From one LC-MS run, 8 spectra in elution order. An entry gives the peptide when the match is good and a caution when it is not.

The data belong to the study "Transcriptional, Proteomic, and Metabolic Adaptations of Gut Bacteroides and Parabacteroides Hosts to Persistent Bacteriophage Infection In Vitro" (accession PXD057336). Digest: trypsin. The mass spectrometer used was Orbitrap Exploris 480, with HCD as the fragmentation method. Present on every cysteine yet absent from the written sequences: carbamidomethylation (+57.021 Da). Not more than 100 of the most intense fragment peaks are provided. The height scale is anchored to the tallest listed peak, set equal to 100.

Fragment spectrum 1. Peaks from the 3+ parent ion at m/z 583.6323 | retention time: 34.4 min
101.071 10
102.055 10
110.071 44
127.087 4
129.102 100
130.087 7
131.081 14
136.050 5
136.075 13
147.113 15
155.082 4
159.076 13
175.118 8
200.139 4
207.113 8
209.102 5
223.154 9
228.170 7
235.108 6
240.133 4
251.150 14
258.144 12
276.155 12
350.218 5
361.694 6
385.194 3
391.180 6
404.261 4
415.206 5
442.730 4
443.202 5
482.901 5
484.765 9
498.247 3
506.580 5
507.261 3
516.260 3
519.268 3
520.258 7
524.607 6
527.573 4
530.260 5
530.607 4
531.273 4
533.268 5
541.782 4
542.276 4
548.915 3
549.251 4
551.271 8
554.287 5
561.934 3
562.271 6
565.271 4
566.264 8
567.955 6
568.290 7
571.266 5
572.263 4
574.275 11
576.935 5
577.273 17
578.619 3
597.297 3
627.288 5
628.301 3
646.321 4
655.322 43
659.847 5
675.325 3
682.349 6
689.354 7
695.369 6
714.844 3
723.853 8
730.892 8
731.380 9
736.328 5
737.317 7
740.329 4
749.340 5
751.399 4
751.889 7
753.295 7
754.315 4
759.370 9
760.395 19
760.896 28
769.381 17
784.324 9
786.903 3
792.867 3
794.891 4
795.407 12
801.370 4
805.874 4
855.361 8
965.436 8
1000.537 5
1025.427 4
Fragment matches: 147.11 = y1 +K, 689.35 = y5, 659.85 = y11²⁺, 695.37 = y12²⁺ +A, 730.89 = y13²⁺ +A, 795.41 = y14²⁺ +E, 530.61 = y14³⁺, 554.29 = y15³⁺ +A, 159.08 = b2 +SA, 530.26 = b11²⁺, 129.10 = y1-H2O, 130.09 = y1-NH3, 258.14 = y2-NH3, 786.90 = y14-NH3²⁺, 628.30 = b7-NH3, 792.87 = b15-NH3²⁺, 131.08 = a2, 101.07 = imm. Q, 102.06 = imm. E
Putative IDs: {"SAEAAKSTEALEERQK picked at isotope +1": "80%", "something unlisted": "20%"}

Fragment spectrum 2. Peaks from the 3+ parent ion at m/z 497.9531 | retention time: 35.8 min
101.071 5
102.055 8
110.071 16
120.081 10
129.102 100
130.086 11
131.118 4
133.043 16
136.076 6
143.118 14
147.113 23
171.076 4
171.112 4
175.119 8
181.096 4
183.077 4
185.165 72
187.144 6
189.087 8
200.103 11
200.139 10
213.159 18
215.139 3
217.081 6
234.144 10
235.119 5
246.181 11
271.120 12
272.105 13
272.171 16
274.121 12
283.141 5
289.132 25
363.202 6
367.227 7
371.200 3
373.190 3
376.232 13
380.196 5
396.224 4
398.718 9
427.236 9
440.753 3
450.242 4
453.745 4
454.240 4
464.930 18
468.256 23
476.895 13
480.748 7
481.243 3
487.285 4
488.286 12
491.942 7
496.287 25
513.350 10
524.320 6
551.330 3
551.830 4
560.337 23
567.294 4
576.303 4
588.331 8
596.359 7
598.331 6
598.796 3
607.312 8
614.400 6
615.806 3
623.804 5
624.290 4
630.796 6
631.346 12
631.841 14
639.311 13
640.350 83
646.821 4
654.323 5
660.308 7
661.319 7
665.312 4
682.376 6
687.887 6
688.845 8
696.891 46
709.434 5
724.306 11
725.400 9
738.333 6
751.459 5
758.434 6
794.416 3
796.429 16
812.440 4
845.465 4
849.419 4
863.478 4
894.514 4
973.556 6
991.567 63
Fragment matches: 147.11 = y1 +K, 234.14 = y2 +S, 371.20 = y3 +H, 468.26 = y4 +P, 709.43 = y6 +IK, 894.51 = y8 +GQ, 991.57 = y9 +P, 496.29 = y9²⁺, 560.34 = y10²⁺ +K, 640.35 = y11²⁺ +C, 427.24 = y11³⁺, 696.89 = y12²⁺ +L, 464.93 = y12³⁺, 213.16 = b2 +VL, 373.19 = b3 +C, 598.33 = b5 +KP, 129.10 = y1-H2O, 130.09 = y1-NH3, 450.24 = y4-H2O, 973.56 = y9-H2O, 487.29 = y9-H2O²⁺, 551.33 = y10-H2O²⁺, 631.35 = y11-H2O²⁺, 631.84 = y11-NH3²⁺, 687.89 = y12-H2O²⁺, 185.17 = a2, 235.12 = internal PH, 274.12 = internal LC, 283.14 = internal PGQ, 289.13 = internal CK, 396.22 = internal PGQI, 524.32 = internal PGQIK, 101.07 = imm. Q, 110.07 = imm. H, 133.04 = imm. C(cam), 551.83 = y10-H2O²⁺ 13C
Putative IDs: {"VLCKPGQIKPHSK": "99%"}

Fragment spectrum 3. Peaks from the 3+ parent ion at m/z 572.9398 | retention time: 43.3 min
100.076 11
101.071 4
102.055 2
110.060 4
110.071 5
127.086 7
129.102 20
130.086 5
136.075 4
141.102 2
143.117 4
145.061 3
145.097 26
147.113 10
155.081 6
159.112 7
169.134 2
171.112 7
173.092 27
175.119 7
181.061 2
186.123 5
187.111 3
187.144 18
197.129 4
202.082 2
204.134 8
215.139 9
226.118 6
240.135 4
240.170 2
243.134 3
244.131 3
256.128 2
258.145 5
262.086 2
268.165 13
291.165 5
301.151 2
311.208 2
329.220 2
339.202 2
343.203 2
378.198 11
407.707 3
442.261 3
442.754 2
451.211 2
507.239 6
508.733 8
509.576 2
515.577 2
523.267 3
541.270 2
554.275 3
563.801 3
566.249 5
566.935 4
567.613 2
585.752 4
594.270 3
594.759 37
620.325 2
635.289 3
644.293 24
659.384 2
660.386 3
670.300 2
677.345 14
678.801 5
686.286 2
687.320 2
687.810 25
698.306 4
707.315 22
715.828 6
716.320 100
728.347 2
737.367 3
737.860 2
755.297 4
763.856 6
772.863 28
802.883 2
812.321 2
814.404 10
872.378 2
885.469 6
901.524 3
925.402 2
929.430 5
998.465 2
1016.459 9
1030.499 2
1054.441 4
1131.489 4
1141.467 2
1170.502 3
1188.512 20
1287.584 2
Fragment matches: 147.11 = y1 +K, 204.13 = y2 +G, 291.17 = y3 +S, 378.20 = y4 +S, 507.24 = y5 +E, 620.33 = y6 +L, 677.35 = y7 +G, 814.40 = y8 +H, 407.71 = y8²⁺, 929.43 = y9 +D, 1016.46 = y10 +S, 508.73 = y10²⁺, 1131.49 = y11 +N[+0.9840], 566.25 = y11²⁺, 1188.51 = y12 +G, 594.76 = y12²⁺, 1287.58 = y13 +V, 644.29 = y13²⁺, 687.81 = y14²⁺ +S, 716.32 = y15²⁺ +G, 772.86 = y16²⁺ +I, 515.58 = y16³⁺, 173.09 = b2 +AT, 129.10 = y1-H2O, 130.09 = y1-NH3, 186.12 = y2-H2O, 1170.50 = y12-H2O, 585.75 = y12-H2O²⁺, 635.29 = y13-H2O²⁺, 678.80 = y14-H2O²⁺, 707.32 = y15-H2O²⁺, 763.86 = y16-H2O²⁺, 155.08 = b2-H2O, 268.17 = b3-H2O, 145.10 = a2, 566.94 = prec-H2O³⁺, 143.12 = internal IG-CO, 145.06 = internal GS, 171.11 = internal IG, 187.14 = internal TI-CO, 197.13 = internal TI-H2O, 215.14 = internal TI, 240.14 = internal IGS-H2O, 243.13 = internal LE, 258.15 = internal IGS, 301.15 = internal GSVG, 102.06 = imm. E, 110.07 = imm. H
Putative IDs: {"ATIGSVGN[+0.9840]SDHGLESSGK": "99%"}

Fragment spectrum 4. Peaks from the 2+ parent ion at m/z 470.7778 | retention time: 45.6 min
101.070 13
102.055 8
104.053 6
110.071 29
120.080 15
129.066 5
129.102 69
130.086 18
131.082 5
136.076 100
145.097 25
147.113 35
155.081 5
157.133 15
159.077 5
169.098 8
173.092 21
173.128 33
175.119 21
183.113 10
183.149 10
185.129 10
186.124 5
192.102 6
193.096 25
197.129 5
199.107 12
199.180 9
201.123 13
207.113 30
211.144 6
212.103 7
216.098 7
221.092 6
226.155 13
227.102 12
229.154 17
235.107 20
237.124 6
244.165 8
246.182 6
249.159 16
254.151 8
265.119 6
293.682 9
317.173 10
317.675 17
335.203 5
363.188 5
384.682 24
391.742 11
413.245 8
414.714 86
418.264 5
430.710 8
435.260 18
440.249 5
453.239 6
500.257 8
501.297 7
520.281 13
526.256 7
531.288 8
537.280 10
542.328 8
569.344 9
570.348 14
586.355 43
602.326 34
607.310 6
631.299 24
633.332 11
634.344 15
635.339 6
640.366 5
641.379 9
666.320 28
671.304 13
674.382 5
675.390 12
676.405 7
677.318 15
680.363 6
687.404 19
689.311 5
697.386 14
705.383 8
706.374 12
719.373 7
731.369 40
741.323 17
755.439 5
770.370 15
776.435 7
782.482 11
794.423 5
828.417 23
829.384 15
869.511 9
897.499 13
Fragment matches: 147.11 = y1 +K, 418.26 = y4 +TGI, 586.36 = y6 +PA, 293.68 = y6²⁺, 335.20 = y7²⁺ +T[-18.0106], 782.48 = y8 +I, 391.74 = y8²⁺, 869.51 = y9 +S, 435.26 = y9²⁺, 159.08 = b2 +AS, 129.10 = y1-H2O, 130.09 = y1-NH3, 254.15 = b3-H2O, 776.44 = b9-H2O, 131.08 = a2, 244.17 = a3
Putative IDs: {"ASIT[-18.0106]PATGIK": "20%", "AS[-18.0106]ITPATGIK": "10%", "something unlisted": "70%"}
These differ only in where the modification sits.

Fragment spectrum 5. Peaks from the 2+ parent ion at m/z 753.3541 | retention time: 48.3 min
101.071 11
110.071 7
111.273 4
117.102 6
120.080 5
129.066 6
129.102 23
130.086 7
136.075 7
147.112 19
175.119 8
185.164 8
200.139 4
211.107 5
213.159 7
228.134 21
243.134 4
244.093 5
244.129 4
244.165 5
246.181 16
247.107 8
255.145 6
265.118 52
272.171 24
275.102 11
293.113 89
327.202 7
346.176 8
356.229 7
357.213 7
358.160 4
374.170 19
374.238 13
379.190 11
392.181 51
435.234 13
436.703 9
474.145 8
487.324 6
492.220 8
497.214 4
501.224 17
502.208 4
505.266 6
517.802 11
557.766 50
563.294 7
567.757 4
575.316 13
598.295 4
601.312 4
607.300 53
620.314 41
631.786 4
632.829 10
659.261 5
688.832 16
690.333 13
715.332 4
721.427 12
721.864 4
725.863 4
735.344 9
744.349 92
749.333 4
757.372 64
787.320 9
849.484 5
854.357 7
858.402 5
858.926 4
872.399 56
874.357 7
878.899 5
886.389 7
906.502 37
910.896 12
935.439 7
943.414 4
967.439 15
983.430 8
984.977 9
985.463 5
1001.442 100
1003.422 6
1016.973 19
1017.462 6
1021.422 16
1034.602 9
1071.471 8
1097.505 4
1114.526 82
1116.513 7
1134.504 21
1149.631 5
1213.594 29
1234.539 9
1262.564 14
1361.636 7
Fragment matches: 175.12 = y1 +R, 272.17 = y2 +P, 435.23 = y3 +Y, 563.29 = y4 +Q, 620.31 = y5 +G, 757.37 = y6 +H, 379.19 = y6²⁺, 872.40 = y7 +D, 436.70 = y7²⁺, 1001.44 = y8 +E, 501.22 = y8²⁺, 1114.53 = y9 +I, 557.77 = y9²⁺, 1213.59 = y10 +V, 607.30 = y10²⁺, 688.83 = y11²⁺ +Y, 293.11 = b2 +EY, 392.18 = b3 +V, 505.27 = b4 +I, 749.33 = b6 +ED, 886.39 = b7 +H, 943.41 = b8 +G, 1071.47 = b9 +Q, 1234.54 = b10 +Y, 255.15 = y2-NH3, 983.43 = y8-H2O, 492.22 = y8-H2O²⁺, 1097.51 = y9-NH3, 598.30 = y10-H2O²⁺, 275.10 = b2-H2O, 374.17 = b3-H2O, 265.12 = a2, 858.40 = a7, 744.35 = prec-H2O²⁺, 185.16 = internal VI-CO, 213.16 = internal VI, 243.13 = internal IE, 358.16 = internal IED, 101.07 = imm. Q, 110.07 = imm. H, 136.08 = imm. Y
Putative IDs: {"EYVIEDHGQYPR": "99%"}

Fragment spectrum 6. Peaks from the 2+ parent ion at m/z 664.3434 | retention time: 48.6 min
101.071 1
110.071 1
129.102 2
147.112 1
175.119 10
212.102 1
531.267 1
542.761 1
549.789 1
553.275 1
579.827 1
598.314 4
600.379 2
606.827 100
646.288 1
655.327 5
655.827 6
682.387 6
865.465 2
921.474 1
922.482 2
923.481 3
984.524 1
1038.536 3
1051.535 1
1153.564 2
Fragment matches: 175.12 = y1 +R, 682.39 = y6, 606.83 = y10²⁺, 646.29 = b5, 1153.56 = b10, 984.52 = y8-NH3, 549.79 = y9-NH3²⁺, 598.31 = y10-NH3²⁺, 655.83 = prec-NH3²⁺, 212.10 = internal PN, 531.27 = internal PNYR
Putative IDs: {"DPNYRPAPIER": "65%", "something unlisted": "35%"}

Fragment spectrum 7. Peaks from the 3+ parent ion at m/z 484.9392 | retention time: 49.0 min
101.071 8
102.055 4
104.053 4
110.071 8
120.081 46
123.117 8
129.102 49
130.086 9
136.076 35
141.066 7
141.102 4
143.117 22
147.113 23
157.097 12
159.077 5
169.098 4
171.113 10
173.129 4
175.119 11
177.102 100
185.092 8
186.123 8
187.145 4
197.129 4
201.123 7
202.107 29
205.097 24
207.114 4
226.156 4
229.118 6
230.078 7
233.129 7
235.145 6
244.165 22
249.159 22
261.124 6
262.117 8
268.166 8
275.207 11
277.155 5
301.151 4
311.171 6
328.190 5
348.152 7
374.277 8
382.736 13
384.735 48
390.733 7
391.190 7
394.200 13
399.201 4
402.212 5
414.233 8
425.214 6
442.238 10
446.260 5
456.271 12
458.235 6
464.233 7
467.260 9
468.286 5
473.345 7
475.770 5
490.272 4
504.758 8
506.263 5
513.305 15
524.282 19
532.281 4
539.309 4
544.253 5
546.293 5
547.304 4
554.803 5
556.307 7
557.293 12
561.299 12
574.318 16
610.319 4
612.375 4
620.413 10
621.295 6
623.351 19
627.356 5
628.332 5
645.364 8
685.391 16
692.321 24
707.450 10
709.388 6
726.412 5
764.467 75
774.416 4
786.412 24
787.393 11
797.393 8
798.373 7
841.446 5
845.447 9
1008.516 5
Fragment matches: 147.11 = y1 +K, 244.17 = y2 +P, 446.26 = y4 +TT, 574.32 = y5 +Q, 645.36 = y6 +A, 841.45 = y8 +N[-17.0265]V, 186.12 = b2 +GK, 301.15 = b3 +D, 414.23 = b4 +L, 513.31 = b5 +V, 612.38 = b6 +V, 709.39 = b7 +N[-17.0265], 554.80 = b11²⁺, 129.10 = y1-H2O, 130.09 = y1-NH3, 226.16 = y2-H2O, 328.19 = y3-NH3, 556.31 = y5-H2O, 557.29 = y5-NH3, 628.33 = y6-NH3, 726.41 = y7-H2O, 169.10 = b2-NH3, 546.29 = b11-NH3²⁺, 101.07 = imm. Q
Putative IDs: {"GKDLVVN[-17.0265]VAQTTPK": "70%", "something unlisted": "30%"}

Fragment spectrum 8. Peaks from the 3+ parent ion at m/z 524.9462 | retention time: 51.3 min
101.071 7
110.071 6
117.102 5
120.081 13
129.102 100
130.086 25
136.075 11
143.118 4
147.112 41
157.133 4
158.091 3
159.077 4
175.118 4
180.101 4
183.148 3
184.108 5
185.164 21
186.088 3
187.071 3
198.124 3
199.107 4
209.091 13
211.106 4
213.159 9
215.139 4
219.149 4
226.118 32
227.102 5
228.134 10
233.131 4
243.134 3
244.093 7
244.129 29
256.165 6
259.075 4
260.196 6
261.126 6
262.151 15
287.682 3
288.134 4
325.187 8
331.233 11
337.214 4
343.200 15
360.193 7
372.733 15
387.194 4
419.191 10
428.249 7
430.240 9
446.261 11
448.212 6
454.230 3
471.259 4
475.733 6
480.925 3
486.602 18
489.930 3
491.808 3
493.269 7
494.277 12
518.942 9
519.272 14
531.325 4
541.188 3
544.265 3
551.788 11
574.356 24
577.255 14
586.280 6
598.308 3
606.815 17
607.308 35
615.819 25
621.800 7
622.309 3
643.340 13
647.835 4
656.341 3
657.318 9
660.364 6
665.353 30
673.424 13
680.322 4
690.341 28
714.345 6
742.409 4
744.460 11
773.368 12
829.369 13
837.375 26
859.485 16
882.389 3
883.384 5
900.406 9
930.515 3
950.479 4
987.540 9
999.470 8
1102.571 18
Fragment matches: 147.11 = y1 +K, 987.54 = y8, 494.28 = y8²⁺, 1102.57 = y9 +D, 551.79 = y9²⁺, 615.82 = y10²⁺ +Q, 665.35 = y11²⁺ +V, 486.60 = y12³⁺ +K, 244.13 = b2 +DK, 343.20 = b3 +V, 471.26 = b4 +Q, 586.28 = b5 +D, 129.10 = y1-H2O, 130.09 = y1-NH3, 606.82 = y10-H2O²⁺, 607.31 = y10-NH3²⁺, 656.34 = y11-H2O²⁺, 226.12 = b2-H2O, 227.10 = b2-NH3, 325.19 = b3-H2O, 454.23 = b4-NH3, 518.94 = prec-H2O³⁺, 519.27 = prec-NH3³⁺, 101.07 = imm. Q
Putative IDs: {"DKVQDLLEQ[+0.9840]AREK": "60%", "something unlisted": "40%"}